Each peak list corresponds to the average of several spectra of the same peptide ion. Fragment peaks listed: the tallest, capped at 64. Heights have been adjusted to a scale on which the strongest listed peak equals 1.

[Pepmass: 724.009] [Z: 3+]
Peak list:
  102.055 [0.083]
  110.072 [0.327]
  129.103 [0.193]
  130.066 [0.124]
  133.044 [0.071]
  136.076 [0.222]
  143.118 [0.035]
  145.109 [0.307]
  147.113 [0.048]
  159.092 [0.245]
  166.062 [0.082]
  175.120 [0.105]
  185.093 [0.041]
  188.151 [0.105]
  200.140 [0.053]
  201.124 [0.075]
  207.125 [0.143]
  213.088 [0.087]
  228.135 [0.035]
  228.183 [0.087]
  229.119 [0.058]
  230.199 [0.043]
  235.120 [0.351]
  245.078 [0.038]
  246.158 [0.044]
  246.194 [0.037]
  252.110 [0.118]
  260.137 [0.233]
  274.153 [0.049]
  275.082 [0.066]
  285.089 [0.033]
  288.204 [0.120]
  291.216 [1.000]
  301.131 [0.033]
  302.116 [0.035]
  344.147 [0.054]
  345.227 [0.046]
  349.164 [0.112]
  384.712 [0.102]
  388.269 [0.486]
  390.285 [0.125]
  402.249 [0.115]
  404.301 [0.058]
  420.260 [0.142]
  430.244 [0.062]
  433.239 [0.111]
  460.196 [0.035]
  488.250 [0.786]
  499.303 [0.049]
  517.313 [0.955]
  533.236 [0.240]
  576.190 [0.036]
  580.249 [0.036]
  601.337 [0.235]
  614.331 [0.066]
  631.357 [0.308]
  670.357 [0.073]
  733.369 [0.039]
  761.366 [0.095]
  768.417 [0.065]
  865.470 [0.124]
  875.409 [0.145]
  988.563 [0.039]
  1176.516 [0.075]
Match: [iTRAQ4plex]-DLDIC[Carbamidomethyl]NWDEPHNPEK[iTRAQ4plex] (0.99)
Modifications: an iTRAQ 4-plex tag on the N-terminus, carbamidomethylation on C5 and an iTRAQ 4-plex tag on K15
Intensity explained: 71%
Backbone bonds with an ion: 12 of 14
Annotated peaks: [(102.06, "imm. E"), (110.07, "imm. H"), (133.04, "imm. C(cam)"), (145.11, "whole tag"), (159.09, "imm. W"), (201.12, "int LD-CO"), (207.13, "int PH-CO"), (229.12, "int LD"), (235.12, "int PH"), (245.08, "int DE"), (252.11, "int HN"), (260.14, "b1"), (275.08, "int C[Carbamidomethyl]N"), (291.22, "y1"), (301.13, "int NW"), (302.12, "int WD"), (345.23, "a2"), (349.16, "int PHN"), (384.71, "y5^2"), (402.25, "y2-H2O"), (420.26, "y2"), (433.24, "y6^2"), (488.25, "b3"), (499.30, "y3-H2O"), (517.31, "y3"), (576.19, "int C[Carbamidomethyl]NWD"), (601.34, "b4"), (614.33, "y4-NH3"), (631.36, "y4"), (733.37, "a5"), (761.37, "b5"), (768.42, "y5"), (865.47, "y6"), (875.41, "b6"), (1176.52, "b8")]

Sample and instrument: The material is from Plasmodium falciparum. Acquired with HCD fragmentation.